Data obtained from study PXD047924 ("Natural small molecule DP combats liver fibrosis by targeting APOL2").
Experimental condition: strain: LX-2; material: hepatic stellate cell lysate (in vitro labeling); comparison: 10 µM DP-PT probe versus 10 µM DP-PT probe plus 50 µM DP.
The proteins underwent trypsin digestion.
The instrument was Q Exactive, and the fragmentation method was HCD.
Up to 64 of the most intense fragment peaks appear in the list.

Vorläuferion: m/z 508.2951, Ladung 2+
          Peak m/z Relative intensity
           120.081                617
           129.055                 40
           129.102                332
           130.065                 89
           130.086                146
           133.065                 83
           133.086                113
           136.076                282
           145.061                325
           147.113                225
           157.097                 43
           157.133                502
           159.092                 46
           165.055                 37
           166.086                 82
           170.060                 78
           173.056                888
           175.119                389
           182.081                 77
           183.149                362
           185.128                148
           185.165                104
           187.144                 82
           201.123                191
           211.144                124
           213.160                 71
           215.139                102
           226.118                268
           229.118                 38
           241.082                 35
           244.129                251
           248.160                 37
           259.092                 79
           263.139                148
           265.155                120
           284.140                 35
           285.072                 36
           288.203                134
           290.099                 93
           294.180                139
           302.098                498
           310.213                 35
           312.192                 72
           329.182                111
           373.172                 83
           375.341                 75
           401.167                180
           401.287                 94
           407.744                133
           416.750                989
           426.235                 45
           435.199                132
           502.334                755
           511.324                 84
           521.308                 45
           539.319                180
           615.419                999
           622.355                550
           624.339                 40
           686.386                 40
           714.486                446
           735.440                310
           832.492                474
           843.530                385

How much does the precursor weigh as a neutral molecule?
1014.576 Da, from (m/z − 1.00728) × 2.

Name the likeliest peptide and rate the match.
[Carbamyl]-EEVITLIR
Certainty: high

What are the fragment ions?
a1 at 145.061, b1 at 173.056, y1 at 175.119, y2 at 288.203, b2 at 302.098, a3 at 373.172, b3 at 401.167, y3 at 401.287, y4 at 502.334, y5 at 615.419, y6 at 714.486, y7 at 843.530